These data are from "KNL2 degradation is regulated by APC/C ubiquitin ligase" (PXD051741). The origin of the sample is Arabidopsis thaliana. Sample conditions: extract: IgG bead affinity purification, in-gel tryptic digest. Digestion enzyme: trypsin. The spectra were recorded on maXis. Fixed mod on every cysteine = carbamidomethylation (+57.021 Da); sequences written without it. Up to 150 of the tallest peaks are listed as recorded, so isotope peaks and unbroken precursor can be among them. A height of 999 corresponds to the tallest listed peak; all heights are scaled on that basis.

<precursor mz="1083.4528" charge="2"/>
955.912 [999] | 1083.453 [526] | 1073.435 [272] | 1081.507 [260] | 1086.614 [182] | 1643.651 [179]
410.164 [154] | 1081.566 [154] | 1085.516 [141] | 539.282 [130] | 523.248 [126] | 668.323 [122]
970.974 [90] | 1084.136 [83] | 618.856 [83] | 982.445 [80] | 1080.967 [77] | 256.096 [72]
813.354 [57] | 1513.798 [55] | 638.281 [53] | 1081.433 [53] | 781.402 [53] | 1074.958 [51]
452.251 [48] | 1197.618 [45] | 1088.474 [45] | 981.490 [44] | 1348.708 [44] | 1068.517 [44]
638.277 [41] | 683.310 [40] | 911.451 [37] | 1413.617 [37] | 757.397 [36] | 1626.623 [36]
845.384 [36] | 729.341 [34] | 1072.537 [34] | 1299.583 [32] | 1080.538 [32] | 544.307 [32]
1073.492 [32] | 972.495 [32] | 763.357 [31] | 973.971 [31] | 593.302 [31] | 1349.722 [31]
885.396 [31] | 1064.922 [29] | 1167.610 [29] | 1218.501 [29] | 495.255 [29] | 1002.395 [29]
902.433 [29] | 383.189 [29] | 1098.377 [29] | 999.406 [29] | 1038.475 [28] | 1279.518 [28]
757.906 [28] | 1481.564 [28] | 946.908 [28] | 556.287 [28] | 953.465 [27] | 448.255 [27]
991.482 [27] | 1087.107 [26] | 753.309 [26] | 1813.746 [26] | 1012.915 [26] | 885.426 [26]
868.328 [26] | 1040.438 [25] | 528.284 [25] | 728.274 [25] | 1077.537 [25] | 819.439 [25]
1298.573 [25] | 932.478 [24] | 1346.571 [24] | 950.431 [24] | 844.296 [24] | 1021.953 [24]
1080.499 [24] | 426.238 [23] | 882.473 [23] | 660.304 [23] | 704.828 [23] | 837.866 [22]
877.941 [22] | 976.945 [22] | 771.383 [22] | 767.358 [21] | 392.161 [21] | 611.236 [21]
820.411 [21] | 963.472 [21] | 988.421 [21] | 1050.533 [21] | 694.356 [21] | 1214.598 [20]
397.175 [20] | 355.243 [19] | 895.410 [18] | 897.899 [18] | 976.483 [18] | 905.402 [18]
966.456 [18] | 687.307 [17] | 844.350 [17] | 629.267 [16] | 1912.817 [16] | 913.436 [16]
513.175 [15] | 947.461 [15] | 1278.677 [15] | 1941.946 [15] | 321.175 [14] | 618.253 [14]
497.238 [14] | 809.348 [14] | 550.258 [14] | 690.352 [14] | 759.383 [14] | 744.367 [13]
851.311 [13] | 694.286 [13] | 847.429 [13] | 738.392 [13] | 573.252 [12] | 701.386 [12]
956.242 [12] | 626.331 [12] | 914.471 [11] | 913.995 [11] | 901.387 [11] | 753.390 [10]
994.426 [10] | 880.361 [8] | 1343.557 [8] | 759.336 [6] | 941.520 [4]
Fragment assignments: 256.096 (b2) | 383.189 (int PGLD) | 392.161 (b4-H2O) | 410.164 (b4) | 452.251 (y4) | 495.255 (a5) | 523.248 (b5) | 539.282 (y5) | 638.277 (b6) | 668.323 (y6) | 753.309 (b7) | 781.402 (y7) | 851.311 (b8-NH3) | 868.328 (b8) | 946.908 (y18-H2O^2) | 955.912 (y18^2) | 963.472 (y9-H2O) | 981.490 (y9) | 1012.915 (y19^2) | 1068.517 (y10) | 1074.958 (precursor-NH3^2) | 1083.453 (precursor^2) | 1098.377 (b10) | 1298.573 (y12) | 1299.583 (y12 isotope) | 1413.617 (y13) | 1481.564 (b14-NH3) | 1626.623 (y15-NH3) | 1643.651 (y15) | 1813.746 (y17)
Call: (+26)-DNPGLDDDDDSAELESGTFK, probability 0.90
Monoisotopic mass: 2164.8920 Da; Bonds covered: 14 of 19; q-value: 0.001; Neutral mass: 2164.891 Da; Order not shown by the fragments: A12-E13, G17-K20